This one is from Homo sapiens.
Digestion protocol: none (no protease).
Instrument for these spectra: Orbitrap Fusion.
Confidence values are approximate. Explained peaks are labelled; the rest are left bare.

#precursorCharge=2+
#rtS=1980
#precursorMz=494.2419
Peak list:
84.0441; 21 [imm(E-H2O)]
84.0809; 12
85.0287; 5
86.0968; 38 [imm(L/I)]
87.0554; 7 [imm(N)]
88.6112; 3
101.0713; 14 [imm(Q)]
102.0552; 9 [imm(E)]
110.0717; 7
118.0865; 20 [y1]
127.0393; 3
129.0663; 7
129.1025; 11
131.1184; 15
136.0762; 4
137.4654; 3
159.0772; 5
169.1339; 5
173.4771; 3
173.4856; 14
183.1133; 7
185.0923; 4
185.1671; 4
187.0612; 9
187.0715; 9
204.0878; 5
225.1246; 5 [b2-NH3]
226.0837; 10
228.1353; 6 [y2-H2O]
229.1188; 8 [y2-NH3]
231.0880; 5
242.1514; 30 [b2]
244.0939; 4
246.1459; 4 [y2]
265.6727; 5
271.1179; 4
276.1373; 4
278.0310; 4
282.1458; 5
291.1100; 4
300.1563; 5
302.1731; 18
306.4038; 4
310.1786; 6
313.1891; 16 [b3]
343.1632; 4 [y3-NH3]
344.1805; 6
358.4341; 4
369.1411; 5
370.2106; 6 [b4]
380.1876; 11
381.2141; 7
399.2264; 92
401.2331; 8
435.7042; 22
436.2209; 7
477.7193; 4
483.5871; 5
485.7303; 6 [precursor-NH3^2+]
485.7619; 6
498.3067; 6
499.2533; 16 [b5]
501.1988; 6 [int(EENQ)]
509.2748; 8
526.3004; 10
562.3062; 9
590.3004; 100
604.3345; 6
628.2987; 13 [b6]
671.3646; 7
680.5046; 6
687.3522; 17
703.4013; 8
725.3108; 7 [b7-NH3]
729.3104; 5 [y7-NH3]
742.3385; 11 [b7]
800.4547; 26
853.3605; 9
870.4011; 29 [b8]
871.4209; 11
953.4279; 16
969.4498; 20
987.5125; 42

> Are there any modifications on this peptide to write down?
Negative.

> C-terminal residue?
Valine (V).

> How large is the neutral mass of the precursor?
Taking the proton mass 1.00728 off the m/z and then multiplying by 2 gives 986.469 Da.

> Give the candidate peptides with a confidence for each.
LQAGEENQV (prob. 0.99)

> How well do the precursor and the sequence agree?
A theoretical m/z of 494.2407 puts the error at +2.4 ppm.

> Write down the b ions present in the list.
b2, b3, b4, b5, b6, b7 and b8.